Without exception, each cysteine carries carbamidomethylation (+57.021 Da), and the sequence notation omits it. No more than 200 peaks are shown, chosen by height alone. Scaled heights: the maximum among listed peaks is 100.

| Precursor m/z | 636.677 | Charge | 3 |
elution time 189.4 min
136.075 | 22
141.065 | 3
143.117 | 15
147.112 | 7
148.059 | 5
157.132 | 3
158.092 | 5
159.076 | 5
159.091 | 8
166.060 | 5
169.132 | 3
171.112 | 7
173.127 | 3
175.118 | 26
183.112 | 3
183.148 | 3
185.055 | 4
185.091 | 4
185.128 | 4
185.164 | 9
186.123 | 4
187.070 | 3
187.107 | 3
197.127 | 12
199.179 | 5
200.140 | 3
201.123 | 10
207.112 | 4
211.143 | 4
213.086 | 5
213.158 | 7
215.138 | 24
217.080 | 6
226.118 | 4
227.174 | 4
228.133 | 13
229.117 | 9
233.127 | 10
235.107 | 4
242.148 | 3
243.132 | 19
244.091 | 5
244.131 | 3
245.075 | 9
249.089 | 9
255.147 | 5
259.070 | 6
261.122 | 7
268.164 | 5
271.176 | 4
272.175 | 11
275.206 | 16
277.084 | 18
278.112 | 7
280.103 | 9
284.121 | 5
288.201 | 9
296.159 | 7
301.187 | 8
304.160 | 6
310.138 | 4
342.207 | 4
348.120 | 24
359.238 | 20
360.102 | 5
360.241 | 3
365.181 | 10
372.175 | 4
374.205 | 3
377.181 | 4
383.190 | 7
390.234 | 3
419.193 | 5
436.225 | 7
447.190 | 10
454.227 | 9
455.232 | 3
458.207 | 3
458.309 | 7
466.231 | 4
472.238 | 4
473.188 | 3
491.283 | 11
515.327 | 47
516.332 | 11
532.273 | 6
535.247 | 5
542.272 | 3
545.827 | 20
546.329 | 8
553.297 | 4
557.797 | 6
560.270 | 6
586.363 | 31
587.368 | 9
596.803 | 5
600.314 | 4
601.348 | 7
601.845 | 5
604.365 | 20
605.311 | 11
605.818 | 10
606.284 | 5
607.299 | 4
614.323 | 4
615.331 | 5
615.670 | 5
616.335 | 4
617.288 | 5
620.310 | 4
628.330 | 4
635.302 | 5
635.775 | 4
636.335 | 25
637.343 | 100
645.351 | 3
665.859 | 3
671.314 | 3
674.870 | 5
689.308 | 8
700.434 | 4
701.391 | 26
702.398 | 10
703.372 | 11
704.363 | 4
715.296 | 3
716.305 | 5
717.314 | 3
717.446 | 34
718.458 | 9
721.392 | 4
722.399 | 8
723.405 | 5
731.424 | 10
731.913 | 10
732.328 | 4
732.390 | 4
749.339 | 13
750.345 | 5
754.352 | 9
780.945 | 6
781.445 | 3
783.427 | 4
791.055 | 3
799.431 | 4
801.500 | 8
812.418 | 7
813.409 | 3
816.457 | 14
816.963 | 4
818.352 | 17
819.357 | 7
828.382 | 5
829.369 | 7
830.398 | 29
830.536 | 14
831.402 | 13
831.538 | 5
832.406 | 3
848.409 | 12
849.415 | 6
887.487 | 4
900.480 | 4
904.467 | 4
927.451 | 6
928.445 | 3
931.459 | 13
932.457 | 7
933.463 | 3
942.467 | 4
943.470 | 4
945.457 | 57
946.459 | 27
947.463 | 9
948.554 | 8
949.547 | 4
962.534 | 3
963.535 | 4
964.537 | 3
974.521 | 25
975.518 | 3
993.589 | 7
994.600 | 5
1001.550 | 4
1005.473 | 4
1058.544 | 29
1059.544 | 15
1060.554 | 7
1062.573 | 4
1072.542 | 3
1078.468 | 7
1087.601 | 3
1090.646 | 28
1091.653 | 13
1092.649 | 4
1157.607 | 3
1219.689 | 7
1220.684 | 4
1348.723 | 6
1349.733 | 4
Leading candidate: M[Oxidation]EAVLEEPYILLTDKK 90%
PTMs: oxidation on M1 | Elemental formula: C86H142N18O28S | Monoisotopic mass: 1906.9962 Da | Share of listed intensity explained: 26% | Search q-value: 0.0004 | Measured neutral mass: 1907.009 Da
Interpreted peaks:
ion	m/z
y1	147.112
y2	275.206
y3	390.234
y4	491.283
y5	604.365
y6	717.446
y7	830.536
y8	993.589
y9	1090.646
y9++	545.827
y10	1219.689
y11	1348.723
y11++	674.870
y13++	780.945
y14++	816.457
b2	277.084
b3	348.120
b4	447.190
b5	560.270
b6	689.308
b7	818.352
b9	1078.468
y3-NH3++	187.107
y10-H2O++	601.348
y11-H2O++	665.859
y12-H2O++	722.399
b2-CH4SO	213.086
b2-H2O	259.070
b3-CH4SO	284.121
b4-CH4SO	383.190
b6-H2O	671.314
a2	249.089
a4	419.193
a5	532.273
internal LEE	372.175
internal PYI	374.205
immonium Y	136.075
y9++ M+1	546.329
y10-H2O++ M+1	601.845
y13++ M+1	781.445
y14++ M+1	816.963
b7 M+1	819.357
y7 M+1	831.538
y8 M+1	994.600
y9 M+1	1091.653
y9 M+2	1092.649
y10 M+1	1220.684
y11 M+1	1349.733

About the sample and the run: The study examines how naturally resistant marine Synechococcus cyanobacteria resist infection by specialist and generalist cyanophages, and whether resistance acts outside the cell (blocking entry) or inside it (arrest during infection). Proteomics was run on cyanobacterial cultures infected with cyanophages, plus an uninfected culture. The sample: organism: Synechococcus; treatment: cyanophage infection. The proteins were cleaved with trypsin. Instrument: Q Exactive (fragmentation by HCD).